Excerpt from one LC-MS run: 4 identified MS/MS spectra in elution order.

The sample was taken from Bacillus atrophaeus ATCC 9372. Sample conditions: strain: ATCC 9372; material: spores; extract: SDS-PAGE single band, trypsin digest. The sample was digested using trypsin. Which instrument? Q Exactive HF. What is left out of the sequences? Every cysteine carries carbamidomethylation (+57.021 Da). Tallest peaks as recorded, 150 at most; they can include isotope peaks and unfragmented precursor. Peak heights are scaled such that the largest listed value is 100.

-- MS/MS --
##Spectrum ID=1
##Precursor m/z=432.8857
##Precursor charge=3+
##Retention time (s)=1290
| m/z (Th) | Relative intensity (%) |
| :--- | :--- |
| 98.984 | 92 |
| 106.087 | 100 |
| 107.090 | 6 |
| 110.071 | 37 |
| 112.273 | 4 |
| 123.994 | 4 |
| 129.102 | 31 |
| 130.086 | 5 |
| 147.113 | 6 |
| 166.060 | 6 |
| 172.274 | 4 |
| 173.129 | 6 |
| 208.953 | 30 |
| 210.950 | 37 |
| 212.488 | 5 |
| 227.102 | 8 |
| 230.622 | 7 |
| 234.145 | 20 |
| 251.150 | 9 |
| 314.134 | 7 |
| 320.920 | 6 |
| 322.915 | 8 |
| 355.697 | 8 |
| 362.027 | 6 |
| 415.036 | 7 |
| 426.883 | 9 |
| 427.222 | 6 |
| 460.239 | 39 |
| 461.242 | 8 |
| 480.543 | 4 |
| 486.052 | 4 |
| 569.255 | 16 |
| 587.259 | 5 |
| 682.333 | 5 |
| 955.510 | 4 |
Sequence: EDKVDIHPESK [0.90]
Fragment matches: 110.071 imm. H; 129.102 y1-H2O; 130.086 y1-NH3; 147.113 y1; 230.622 y4²⁺; 234.145 y2; 314.134 int(PES); 355.697 y6²⁺; 426.883 p-H2O³⁺; 460.239 y4; 461.242 y4 M+1; 569.255 b5-H2O; 587.259 b5; 682.333 b6-H2O

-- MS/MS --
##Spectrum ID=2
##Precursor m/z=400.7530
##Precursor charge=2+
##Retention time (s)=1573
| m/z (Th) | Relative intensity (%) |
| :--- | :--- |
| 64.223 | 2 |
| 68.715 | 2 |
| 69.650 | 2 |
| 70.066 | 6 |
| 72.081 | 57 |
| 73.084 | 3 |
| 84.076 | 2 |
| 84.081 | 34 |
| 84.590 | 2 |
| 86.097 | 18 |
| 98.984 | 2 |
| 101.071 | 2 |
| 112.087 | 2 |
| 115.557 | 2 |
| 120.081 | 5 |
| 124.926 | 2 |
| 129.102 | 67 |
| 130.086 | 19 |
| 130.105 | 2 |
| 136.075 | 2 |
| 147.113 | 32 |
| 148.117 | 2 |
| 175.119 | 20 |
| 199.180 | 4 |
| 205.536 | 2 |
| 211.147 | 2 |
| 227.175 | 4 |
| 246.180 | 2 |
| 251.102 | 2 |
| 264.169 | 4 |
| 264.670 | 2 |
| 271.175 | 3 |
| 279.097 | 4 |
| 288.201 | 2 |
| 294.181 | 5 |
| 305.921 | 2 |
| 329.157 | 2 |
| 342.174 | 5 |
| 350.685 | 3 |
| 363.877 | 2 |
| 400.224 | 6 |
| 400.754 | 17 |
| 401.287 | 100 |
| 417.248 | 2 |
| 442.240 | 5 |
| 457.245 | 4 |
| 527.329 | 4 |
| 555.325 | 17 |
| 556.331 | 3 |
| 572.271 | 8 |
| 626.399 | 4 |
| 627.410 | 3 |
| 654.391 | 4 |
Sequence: GRDLLVK [0.90]
Fragment matches: 72.081 imm. V; 73.084 imm. V M+1; 84.081 imm. K-NH3; 86.097 imm. L/I; 112.087 imm. R-NH3; 129.102 y1-H2O; 130.086 y1-NH3; 130.105 y1-H2O M+1; 147.113 y1; 148.117 y1 M+1; 199.180 int(LL-CO); 227.175 int(LL); 246.180 y2; 329.157 b3; 400.754 p²⁺; 442.240 b4; 527.329 a5; 555.325 b5; 556.331 b5 M+1; 626.399 a6; 654.391 b6

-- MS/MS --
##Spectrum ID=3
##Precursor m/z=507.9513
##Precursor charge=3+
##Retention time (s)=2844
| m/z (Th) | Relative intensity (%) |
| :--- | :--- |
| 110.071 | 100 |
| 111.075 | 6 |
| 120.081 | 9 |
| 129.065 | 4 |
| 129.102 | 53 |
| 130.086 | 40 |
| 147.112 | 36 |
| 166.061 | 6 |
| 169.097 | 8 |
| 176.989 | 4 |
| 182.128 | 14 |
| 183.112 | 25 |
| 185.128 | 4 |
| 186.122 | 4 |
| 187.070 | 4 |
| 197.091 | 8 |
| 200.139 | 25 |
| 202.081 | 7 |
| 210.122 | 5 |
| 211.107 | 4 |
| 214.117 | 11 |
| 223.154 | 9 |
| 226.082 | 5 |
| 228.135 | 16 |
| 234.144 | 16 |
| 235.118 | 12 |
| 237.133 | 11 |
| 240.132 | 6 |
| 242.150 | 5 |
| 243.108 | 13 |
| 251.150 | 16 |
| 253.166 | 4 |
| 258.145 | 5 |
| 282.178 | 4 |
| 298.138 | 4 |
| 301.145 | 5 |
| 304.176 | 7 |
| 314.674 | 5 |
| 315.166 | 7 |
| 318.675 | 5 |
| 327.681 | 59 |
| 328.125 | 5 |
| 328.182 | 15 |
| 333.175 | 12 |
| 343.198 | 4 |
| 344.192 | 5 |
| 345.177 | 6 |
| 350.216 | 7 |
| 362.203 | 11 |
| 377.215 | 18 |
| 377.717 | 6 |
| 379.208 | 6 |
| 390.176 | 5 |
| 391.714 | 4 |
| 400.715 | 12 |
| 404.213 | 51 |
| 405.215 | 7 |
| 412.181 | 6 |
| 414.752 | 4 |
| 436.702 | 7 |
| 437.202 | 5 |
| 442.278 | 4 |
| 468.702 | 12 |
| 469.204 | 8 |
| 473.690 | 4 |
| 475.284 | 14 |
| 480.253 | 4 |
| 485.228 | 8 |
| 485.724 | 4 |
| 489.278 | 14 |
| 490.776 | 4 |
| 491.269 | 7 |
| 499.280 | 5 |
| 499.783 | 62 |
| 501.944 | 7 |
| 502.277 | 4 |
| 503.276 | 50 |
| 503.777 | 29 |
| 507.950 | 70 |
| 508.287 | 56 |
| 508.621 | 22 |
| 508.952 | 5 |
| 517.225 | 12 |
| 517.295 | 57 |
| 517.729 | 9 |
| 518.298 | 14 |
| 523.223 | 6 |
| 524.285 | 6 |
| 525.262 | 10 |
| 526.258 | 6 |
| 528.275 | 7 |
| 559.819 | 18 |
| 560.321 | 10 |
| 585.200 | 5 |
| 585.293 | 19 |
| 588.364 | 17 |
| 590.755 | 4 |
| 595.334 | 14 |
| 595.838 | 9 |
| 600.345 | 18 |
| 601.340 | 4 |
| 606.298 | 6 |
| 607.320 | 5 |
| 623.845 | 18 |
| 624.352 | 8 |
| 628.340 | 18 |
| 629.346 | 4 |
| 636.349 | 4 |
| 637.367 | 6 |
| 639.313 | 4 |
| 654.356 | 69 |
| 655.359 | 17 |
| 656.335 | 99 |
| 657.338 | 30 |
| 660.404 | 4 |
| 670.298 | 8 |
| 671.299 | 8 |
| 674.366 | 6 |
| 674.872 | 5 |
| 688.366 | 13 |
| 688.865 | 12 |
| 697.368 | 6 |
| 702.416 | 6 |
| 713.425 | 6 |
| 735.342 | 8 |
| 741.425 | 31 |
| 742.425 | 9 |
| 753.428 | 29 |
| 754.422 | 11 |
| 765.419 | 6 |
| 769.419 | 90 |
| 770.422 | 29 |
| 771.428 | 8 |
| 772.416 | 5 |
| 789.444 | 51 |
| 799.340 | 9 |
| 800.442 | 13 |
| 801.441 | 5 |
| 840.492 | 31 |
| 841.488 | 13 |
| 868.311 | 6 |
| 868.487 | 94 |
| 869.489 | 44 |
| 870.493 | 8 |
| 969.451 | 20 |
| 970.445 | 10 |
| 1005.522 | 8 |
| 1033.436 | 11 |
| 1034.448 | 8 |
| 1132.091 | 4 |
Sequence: LREEGAIVHLAGEK [0.99]
Fragment matches: 110.071 imm. H; 111.075 imm. H M+1; 129.065 int(GA); 129.102 y1-H2O; 130.086 y1-NH3; 147.112 y1; 185.128 int(AI); 187.070 int(EG); 223.154 int(HL-CO); 237.133 int(VH); 242.150 int(GAI); 251.150 int(HL); 253.166 b2-NH3; 258.145 y2-H2O; 315.166 y3-H2O; 318.675 y6-H2O²⁺; 327.681 y6²⁺; 328.182 y6²⁺ M+1; 333.175 y3; 350.216 int(IVH); 377.215 y7²⁺; 377.717 y7²⁺ M+1; 379.208 int(HLAG); 404.213 y4; 405.215 y4 M+1; 489.278 y10-NH3²⁺; 499.280 y5-H2O; 501.944 p-H2O³⁺; 502.277 p-H2O³⁺ M+1; 503.276 b9²⁺; 503.777 b9²⁺ M+1; 507.950 p³⁺; 508.287 p³⁺ M+1; 508.621 p³⁺ M+2; 508.952 p³⁺ M+3; 517.295 y5; 518.298 y5 M+1; 528.275 b4; 559.819 b10²⁺; 560.321 b10²⁺ M+1; 585.293 b5; 595.334 b11²⁺; 595.838 b11²⁺ M+1; 623.845 b12²⁺; 624.352 b12²⁺ M+1; 628.340 a6; 629.346 a6 M+1; 636.349 y6-H2O; 639.313 b6-NH3; 654.356 y6; 655.359 y6 M+1; 656.335 b6; 657.338 b6 M+1; 688.366 b13²⁺; 688.865 b13²⁺ M+1; 741.425 a7; 742.425 a7 M+1; 753.428 y7; 769.419 b7; 770.422 b7 M+1; 771.428 b7 M+2; 840.492 a8; 841.488 a8 M+1; 868.487 b8; 869.489 b8 M+1; 870.493 b8 M+2

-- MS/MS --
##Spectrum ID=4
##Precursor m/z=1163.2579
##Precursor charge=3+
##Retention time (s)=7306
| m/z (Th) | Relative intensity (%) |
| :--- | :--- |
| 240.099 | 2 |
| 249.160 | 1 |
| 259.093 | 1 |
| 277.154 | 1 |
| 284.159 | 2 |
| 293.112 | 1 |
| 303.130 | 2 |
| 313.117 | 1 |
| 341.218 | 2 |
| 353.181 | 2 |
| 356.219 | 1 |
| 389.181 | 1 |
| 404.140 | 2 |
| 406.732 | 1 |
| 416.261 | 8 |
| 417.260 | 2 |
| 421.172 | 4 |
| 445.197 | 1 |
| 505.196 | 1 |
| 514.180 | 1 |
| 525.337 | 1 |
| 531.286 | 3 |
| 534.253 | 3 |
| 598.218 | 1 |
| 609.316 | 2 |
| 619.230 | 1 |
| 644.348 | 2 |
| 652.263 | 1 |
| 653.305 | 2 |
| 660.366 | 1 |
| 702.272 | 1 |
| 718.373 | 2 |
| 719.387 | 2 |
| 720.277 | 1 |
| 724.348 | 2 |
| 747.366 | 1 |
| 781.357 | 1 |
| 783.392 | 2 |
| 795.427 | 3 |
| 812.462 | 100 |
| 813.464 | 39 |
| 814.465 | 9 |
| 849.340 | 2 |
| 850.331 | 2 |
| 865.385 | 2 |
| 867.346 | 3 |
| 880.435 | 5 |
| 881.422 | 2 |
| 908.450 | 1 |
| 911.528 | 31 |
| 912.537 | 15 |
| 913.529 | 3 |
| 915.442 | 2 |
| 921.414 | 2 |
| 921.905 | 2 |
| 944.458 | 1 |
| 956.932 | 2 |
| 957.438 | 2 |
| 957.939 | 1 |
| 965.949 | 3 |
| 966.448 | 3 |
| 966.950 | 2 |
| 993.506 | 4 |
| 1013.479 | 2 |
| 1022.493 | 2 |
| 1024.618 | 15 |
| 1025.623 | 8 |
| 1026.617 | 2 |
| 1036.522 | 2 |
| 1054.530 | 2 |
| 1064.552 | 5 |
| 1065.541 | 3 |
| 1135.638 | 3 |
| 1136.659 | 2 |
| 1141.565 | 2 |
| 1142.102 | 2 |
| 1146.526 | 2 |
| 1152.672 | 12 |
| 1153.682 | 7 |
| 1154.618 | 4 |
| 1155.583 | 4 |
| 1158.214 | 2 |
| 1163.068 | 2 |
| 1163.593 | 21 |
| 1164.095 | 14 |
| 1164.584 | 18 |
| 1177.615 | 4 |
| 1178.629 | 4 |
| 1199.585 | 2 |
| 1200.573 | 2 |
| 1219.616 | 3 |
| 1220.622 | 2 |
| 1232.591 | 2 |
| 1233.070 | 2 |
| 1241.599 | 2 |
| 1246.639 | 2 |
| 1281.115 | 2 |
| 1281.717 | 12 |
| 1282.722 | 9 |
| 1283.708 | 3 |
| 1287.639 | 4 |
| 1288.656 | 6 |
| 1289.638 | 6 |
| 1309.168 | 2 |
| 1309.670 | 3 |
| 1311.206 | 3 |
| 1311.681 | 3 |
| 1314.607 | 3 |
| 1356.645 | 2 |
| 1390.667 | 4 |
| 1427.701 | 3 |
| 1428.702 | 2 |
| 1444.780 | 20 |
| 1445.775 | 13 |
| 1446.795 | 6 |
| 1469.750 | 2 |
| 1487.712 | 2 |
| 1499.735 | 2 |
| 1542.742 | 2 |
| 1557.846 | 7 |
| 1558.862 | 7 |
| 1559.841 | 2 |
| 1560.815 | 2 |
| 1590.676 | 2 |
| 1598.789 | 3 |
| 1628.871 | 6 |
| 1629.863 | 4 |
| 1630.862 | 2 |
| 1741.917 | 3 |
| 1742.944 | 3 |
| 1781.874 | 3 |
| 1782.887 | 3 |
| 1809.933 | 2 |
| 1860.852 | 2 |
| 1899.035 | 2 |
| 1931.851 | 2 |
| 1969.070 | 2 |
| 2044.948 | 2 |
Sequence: SQSSNDTFPTAM[Oxidation]HVAGVLAIYEQLVPALDQLR [0.90]
Fragment matches: 249.160 int(IY-CO); 277.154 int(IY); 293.112 int(YE); 303.130 b3; 341.218 int(QLV); 404.140 int(SSND); 406.732 y7²⁺; 416.261 y3; 421.172 int(YEQ); 531.286 y4; 534.253 int(IYEQ); 619.230 b6; 653.305 int(PTAM[Oxidation]HV); 702.272 b7-H2O; 720.277 b7; 795.427 y7-NH3; 812.462 y7; 813.464 y7 M+1; 814.465 y7 M+2; 849.340 b8-H2O; 865.385 b17-NH3²⁺; 867.346 b8; 911.528 y8; 912.537 y8 M+1; 965.949 b19²⁺; 966.448 b19²⁺ M+1; 966.950 b19²⁺ M+2; 1013.479 b20-H2O²⁺; 1022.493 b20²⁺; 1024.618 y9; 1025.623 y9 M+1; 1026.617 y9 M+2; 1135.638 y10-NH3; 1152.672 y10; 1153.682 y10 M+1; 1281.717 y11; 1282.722 y11 M+1; 1311.206 y24²⁺; 1444.780 y12; 1445.775 y12 M+1; 1557.846 y13; 1558.862 y13 M+1; 1590.676 b15
Further peaks fit a co-eluting peptide: SPVPIVLAASVEEQGQTPSVAIDYEQAVYDAIK/3 at m/z 1163.27, with 284.159 b3; 1036.522 y9; 1199.585 y10; 1427.701 y12